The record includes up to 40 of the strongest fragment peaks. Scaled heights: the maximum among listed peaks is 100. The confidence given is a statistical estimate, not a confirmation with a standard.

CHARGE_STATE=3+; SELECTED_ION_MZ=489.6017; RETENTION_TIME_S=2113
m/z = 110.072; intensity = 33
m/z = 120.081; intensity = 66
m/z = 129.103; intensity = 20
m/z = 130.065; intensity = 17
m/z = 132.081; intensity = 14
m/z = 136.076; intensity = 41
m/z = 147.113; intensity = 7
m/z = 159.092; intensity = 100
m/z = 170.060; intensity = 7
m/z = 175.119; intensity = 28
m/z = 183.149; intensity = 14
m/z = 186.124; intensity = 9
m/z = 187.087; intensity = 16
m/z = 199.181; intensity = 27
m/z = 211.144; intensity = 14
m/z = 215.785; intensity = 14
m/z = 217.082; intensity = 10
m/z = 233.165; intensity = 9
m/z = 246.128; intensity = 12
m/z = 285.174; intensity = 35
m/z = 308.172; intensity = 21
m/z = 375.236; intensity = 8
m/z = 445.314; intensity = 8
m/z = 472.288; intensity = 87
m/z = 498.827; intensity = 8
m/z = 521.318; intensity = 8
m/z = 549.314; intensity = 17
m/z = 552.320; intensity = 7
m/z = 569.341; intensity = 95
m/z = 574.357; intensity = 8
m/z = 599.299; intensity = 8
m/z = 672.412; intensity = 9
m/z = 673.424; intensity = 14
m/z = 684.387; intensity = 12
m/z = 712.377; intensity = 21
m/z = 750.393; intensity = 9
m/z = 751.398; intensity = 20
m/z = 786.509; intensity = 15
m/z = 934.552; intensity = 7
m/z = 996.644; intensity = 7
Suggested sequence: LGHLGAYWPPSLR
Estimated confidence: confident
Mods: none
Formula: C70H103N19O16
Cleavages seen: 7 of 12
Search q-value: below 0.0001
Source protein: Expressed conserved protein (EmuJ_000412500, A0A068Y422)
Position in protein: 95-107
Fragment annotation: 175.119 -> y1 +R, 375.236 -> y3 +SL, 472.288 -> y4 +P, 569.341 -> y5 +P, 285.174 -> y5^2, 308.172 -> b3 +LGH, 549.314 -> b6 +LGA, 712.377 -> b7 +Y, 521.318 -> a6, 684.387 -> a7, 110.072 -> imm H, 136.076 -> imm Y, 159.092 -> imm W
Likely co-fragmented peptide: LIDEPLLVEIGKK, 3+, precursor 489.63. Ions: 147.113 -> y1, 445.314 -> y4, 574.357 -> y5, 673.424 -> y6, 786.509 -> y7, 996.644 -> y9

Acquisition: This sample is of Echinococcus multilocularis origin. The study characterises the proteome of in vitro grown Echinococcus multilocularis metacestodes, comparing vesicle tissue, vesicle fluid and conditioned culture medium, plus vesicle fluid from infected mice, and uses targeted proteomics to follow uptake of HA-tagged antigen B subunits. Sample details: material: metacestode vesicle tissue; method: nanoLC C18, Q Exactive, data-dependent label-free. Protein cleavage by trypsin. Fragmentation type: HCD.